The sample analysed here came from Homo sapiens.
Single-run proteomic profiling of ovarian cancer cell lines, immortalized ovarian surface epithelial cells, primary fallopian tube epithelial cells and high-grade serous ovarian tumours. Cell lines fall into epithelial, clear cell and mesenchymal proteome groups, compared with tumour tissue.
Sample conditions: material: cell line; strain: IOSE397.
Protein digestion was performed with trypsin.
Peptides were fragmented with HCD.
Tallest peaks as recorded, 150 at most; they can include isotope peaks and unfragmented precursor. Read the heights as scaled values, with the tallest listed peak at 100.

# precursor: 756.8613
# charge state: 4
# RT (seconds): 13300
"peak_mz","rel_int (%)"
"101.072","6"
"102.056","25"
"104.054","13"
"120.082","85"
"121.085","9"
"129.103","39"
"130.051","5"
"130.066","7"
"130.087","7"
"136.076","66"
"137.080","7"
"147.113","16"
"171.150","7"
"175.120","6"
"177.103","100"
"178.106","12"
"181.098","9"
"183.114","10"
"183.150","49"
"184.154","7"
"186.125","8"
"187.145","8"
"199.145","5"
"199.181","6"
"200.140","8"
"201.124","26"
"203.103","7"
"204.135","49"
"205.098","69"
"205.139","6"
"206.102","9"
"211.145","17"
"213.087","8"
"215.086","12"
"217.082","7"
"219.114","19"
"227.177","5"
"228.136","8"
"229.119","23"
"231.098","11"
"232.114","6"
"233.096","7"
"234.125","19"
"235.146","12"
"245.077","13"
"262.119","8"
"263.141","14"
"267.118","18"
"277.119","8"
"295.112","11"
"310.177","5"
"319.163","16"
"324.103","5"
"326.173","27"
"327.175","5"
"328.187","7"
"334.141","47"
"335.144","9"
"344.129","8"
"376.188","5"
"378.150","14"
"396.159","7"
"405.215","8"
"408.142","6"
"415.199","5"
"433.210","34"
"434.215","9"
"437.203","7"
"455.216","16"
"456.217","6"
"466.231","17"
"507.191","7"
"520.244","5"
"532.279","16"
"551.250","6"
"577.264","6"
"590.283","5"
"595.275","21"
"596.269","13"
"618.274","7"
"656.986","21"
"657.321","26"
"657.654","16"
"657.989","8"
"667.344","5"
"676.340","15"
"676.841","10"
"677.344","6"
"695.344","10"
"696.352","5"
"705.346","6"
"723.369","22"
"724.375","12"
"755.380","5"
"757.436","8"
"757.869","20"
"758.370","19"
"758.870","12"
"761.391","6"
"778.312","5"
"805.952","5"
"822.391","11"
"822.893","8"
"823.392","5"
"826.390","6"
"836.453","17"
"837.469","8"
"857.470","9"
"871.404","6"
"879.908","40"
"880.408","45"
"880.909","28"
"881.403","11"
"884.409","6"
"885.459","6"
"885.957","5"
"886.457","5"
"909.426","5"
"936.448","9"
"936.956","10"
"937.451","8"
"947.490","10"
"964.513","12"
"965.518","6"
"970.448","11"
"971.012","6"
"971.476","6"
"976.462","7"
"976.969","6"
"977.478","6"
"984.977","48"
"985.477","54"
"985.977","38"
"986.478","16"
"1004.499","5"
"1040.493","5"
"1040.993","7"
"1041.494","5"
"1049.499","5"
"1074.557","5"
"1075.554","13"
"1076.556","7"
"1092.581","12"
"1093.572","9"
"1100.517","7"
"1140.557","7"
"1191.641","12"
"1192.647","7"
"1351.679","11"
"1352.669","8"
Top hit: GFEVVYMTEPIDEYC[Carbamidomethyl]VQQLKEFDGK (confidence 99%)
Molecular formula: C136H202N30O44S2 | Mass error: +7.5 ppm | Share of listed intensity explained: 84% | Precursor neutral mass: 3023.416 Da | Order not fixed by the main ion series: G1-F2, E13-Y14
Fragment annotation:
y1	147.113
y2	204.135
y3	319.163
y4	466.231
y5	595.275
y6	723.369
y7	836.453
y8	964.513
y9	1092.581
y10	1191.641
y11	1351.679
y11^2	676.340
y13^2	822.391
y14^2	879.908
y15^2	936.448
y16^2	984.977
y16^3	656.986
y17^2	1049.499
b2	205.098
b3	334.141
b4	433.210
b5	532.279
b6	695.344
b7	826.390
y1-H2O	129.103
y1-NH3	130.087
y2-H2O	186.125
y5-H2O	577.264
y8-NH3	947.490
y9-H2O	1074.557
y9-NH3	1075.554
y16-NH3^2	976.462
y17-H2O^2	1040.493
y17-NH3^2	1040.993
b4-H2O	415.199
b8-H2O	909.426
a2	177.103
a4	405.215
a6	667.344
VV-CO internal	171.150
PI-CO internal	183.150
VV internal	199.145
VQ-CO internal	200.140
EV-CO internal	201.124
TE-CO internal	203.103
PI internal	211.145
TE-H2O internal	213.087
MT-H2O internal	215.086
DE-CO internal	217.082
VQ internal	228.136
EV internal	229.119
TE internal	231.098
MT internal	233.096
VY-CO internal	235.146
DE internal	245.077
VY internal	263.141
YM-CO internal	267.118
FE internal	277.119
YM internal	295.112
EVV-H2O internal	310.177
YC[Carbamidomethyl] internal	324.103
PID internal	326.173
EVV internal	328.187
FEV internal	376.188
YMT-H2O internal	378.150
YMT internal	396.159
DEY internal	408.142
EPID internal	455.216
KEFD internal	520.244
PIDEYC[Carbamidomethyl] internal	778.312
Imm-Q	101.072
Imm-E	102.056
Imm-M	104.054
Imm-F	120.082
Imm-Y	136.076
Imm-F+i	121.085
Imm-Y+i	137.080
a2+i	178.106
PI-CO internal+i	184.154
y2+i	205.139
b2+i	206.102
PID internal+i	327.175
b3+i	335.144
b4+i	434.215
EPID internal+i	456.217
y16^3+i	657.321
y16^3+2i	657.654
y16^3+3i	657.989
y11^2+i	676.841
y11^2+2i	677.344
b6+i	696.352
y6+i	724.375
y13^2+i	822.893
y13^2+2i	823.392
y14^2+i	880.408
y14^2+2i	880.909
y14^2+3i	881.403
y15^2+i	936.956
y15^2+2i	937.451
y8+i	965.518
y16-NH3^2+i	976.969
y16-NH3^2+2i	977.478
y16^2+i	985.477
y16^2+2i	985.977
y16^2+3i	986.478
y17-NH3^2+i	1041.494
y9-NH3+i	1076.556
y10+i	1192.647